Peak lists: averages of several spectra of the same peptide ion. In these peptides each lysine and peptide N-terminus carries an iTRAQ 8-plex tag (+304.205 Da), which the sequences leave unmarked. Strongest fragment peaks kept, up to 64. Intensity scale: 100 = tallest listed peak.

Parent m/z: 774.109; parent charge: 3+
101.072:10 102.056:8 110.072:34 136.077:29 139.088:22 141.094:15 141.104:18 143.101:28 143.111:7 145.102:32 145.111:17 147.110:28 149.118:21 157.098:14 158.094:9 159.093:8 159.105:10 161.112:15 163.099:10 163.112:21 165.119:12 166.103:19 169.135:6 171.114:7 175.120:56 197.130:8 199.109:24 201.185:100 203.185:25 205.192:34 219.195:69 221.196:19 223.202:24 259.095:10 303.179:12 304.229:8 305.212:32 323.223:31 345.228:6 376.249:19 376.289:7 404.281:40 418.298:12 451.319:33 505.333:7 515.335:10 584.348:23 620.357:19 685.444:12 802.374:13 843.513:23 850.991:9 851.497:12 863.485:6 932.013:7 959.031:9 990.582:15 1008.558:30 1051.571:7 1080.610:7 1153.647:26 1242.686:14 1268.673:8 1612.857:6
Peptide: VTDKDYFGTGLGIAVR
Estimated confidence: 0.99
PTMs: only the fixed ones | Molecular formula: C91[13C]14H170N26[15N]2O30 | Calculated mass: 2319.3048 Da | Share of listed intensity explained: 29% | Protein's organism: Escherichia coli | Order not fixed by the main ion series: G8-T9, G10-L11, A14-V15
Ions assigned: 175.12 (y1), 345.23 (y3), 515.34 (y5), 685.44 (y7), 843.51 (y9), 990.58 (y10), 1153.65 (y11), 1268.67 (y12), 850.99 (y13++), 959.03 (y15++), 404.28 (b1), 505.33 (b2), 620.36 (b3), 584.35 (b5++), 932.01 (b12++), 158.09 (y1-NH3), 376.29 (a1), 136.08 (imm(Y)), 305.21 (cleaved tag), 851.50 (y13++ 13C)

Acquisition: Species of origin: Escherichia coli. Fragmentation | HCD.